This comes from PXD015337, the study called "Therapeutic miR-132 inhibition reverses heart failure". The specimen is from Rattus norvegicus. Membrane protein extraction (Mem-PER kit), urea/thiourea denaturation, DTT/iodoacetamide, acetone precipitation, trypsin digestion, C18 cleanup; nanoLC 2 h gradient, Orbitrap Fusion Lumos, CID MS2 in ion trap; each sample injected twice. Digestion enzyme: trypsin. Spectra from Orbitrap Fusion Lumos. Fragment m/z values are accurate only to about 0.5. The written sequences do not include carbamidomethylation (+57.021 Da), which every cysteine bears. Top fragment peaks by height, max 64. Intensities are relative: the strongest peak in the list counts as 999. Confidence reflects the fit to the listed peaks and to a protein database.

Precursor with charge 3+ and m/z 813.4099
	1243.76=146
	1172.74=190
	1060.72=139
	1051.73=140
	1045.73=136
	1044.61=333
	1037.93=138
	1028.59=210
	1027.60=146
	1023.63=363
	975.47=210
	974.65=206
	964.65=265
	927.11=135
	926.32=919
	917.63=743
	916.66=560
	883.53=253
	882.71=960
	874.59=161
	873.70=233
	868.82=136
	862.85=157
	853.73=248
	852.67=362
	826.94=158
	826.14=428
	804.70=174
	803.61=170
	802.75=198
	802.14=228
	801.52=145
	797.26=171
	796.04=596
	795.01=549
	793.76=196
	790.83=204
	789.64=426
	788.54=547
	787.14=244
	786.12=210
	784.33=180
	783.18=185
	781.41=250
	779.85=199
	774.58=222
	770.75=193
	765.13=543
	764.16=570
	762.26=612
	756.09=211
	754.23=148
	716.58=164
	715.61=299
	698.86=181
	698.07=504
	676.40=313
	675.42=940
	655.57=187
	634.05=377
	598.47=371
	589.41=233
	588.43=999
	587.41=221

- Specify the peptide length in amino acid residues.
  Peptide length = 22 residues.

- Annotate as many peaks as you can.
  - b5+, 587.41
- y6+, 588.43
- y6+ isotope, 589.41
- b10++, 598.47
- b11++, 634.05
- y7+, 675.42
- y7+ isotope, 676.40
- b12++, 698.07
- b13++, 762.26
- y8+, 788.54
- b14++, 826.14
- b7+, 852.67
- b7+ isotope, 853.73
- y16++, 862.85
- b15-H2O++, 873.70
- b15++, 882.71
- y9+, 916.66
- b16++ or y17++, 926.32
- b17++, 974.65
- y10-NH3+, 1027.60
- y10+, 1044.61
- y10+ isotope, 1045.73
- b19-H2O++, 1051.73
- b19++, 1060.72
- y11+, 1172.74
- y12+, 1243.76

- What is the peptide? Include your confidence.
  STRLEQHSQQAQQQLSPATSGR
Est. probability: 99%

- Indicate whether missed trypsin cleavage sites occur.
  1 (after R3).

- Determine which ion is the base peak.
  The m/z 588.43 peak is y6+, meaning the last 6 residues (PATSGR), charge 1+.